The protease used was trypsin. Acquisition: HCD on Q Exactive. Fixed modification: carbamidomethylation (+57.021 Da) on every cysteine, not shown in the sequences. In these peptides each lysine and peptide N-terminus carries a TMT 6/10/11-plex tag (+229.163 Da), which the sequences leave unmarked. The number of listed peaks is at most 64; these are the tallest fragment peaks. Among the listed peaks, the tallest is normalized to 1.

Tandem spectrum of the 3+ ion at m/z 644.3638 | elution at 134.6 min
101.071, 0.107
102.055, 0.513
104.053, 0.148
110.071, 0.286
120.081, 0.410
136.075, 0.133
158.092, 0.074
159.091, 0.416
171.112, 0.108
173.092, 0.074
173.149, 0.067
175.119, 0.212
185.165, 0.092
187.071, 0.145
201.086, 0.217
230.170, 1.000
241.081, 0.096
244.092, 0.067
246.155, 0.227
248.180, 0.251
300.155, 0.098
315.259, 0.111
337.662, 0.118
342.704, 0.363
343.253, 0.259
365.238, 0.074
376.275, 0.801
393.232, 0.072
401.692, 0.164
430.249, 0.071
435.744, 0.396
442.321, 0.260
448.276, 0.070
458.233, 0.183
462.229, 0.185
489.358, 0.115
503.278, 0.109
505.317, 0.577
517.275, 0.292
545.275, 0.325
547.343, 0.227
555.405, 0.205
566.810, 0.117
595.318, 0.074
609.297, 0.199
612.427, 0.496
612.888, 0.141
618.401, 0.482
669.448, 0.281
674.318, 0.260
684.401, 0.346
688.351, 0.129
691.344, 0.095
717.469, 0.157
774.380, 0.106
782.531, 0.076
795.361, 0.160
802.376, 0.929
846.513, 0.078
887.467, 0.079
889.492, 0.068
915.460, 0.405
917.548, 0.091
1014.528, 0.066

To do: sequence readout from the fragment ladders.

Precursor: m/z 644.3638; charge: 3+; neutral mass: 1930.070 Da.

We read the y series from the C-terminus, starting from water plus a proton (19.018):
y1 376.275: +357.257 = K(+229.16)
y2 505.317: +129.042 = E
y3 618.401: +113.084 = L/I
y4 717.469: +99.068 = V
y5 846.513: +129.044 = E
y6 917.548: +71.035 = A
Between the last y ion and the whole peptide (MH+): 1013.53 = a gap, left open

b series from the N-terminal end, starting value H+ (1.007):
b2 430.249: +429.242 = a gap that could be A + E, after taking off the terminal +229.16
b3 545.275: +115.026 = D
b4 674.318: +129.043 = E
b5 802.376: +128.058 = Q
b6 915.460: +113.084 = L/I
b7 1014.528: +99.068 = V

So far the sequence reads [429.242]DEQLVAEVLEK, with masses in place of the unread parts. I and L are not distinguished.

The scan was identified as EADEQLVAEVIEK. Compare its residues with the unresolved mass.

[TMT6plex]-EA weighs 429.243, for the gap of 429.242.
The whole peptide comes to 1930.066 Da, against 1930.070 measured.

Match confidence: confident, 99%
Assigned peaks: 101.071 -> imm Q, 102.055 -> imm E, 230.170 -> intact tag, 300.155 -> int(VAE), 376.275 -> y_1, 430.249 -> b_2, 505.317 -> y_2, 517.275 -> a_3, 545.275 -> b_3, 618.401 -> y_3, 674.318 -> b_4, 717.469 -> y_4, 774.380 -> a_5, 802.376 -> b_5, 846.513 -> y_5, 887.467 -> a_6, 915.460 -> b_6, 917.548 -> y_6, 1014.528 -> b_7